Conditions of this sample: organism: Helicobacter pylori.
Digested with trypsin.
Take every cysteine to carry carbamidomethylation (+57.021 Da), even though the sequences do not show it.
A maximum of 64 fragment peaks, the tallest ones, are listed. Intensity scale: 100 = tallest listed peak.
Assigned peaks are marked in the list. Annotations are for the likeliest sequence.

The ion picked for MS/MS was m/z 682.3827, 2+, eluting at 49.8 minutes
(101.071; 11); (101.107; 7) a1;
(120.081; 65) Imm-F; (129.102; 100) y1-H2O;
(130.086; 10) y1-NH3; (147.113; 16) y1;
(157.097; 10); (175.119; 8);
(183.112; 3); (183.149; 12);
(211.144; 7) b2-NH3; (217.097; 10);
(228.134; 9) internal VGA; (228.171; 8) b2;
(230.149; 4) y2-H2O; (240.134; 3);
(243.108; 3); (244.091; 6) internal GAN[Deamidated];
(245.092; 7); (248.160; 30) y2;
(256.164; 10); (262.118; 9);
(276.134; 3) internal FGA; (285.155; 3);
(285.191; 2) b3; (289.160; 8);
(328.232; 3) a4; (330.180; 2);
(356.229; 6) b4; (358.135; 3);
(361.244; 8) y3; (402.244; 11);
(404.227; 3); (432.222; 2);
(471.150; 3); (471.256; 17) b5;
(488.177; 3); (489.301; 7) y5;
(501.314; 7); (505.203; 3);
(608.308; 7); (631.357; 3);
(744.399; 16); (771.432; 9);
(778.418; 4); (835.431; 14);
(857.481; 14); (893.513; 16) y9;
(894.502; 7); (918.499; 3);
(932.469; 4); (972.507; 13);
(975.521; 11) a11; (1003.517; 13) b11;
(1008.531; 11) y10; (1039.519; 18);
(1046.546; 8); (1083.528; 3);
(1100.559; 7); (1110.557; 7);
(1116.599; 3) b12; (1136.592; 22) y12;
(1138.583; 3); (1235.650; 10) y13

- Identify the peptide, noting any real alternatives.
  1) KVGAN[Deamidated]GSLFGAITK (confidence 0.99)

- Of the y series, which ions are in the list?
  y1, y2, y3, y5, y9, y10, y12 and y13.

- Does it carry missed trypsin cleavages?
  1, namely after K1.

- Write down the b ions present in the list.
  b2, b3, b4, b5, b11 and b12.